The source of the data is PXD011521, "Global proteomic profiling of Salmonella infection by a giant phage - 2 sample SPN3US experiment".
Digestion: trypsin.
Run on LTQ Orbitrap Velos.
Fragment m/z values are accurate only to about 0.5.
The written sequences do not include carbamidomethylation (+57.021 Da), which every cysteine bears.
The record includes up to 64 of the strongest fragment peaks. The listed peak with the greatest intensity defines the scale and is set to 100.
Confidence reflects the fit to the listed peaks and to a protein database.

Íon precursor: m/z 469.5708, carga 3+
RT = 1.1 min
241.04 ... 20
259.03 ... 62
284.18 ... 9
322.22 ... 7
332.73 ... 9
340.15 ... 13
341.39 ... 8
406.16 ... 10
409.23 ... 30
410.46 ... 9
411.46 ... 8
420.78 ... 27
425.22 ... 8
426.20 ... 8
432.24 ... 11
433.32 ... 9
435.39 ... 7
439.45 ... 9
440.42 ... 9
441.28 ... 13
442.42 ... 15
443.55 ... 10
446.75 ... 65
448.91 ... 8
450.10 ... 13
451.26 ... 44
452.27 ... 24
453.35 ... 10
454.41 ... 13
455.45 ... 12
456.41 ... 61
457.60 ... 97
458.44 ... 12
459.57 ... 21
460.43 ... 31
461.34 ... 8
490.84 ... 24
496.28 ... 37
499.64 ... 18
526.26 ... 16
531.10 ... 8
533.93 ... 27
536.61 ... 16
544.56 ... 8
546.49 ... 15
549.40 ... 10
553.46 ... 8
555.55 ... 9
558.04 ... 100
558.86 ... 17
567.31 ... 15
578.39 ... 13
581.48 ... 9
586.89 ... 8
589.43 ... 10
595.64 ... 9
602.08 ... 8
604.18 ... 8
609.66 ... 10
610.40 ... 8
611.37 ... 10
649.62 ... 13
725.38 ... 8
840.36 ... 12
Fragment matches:
322.22: y2
409.23: y3
420.78: b7 2+
435.39: a4
456.41: b8 2+
496.28: y4
567.31: y5
578.39: b5
725.38: b6
840.36: b7
Top candidate: LHIVDFDASSFR (confidence 99%)
Molecular formula: C64H95N17O19
Calculated mass: 1405.6990 Da
Error: -6.0 ppm
Share of listed intensity explained: 18%
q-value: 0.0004
Observed mass: 1405.691 Da
Order taken from the database: L1-D5, F11-R12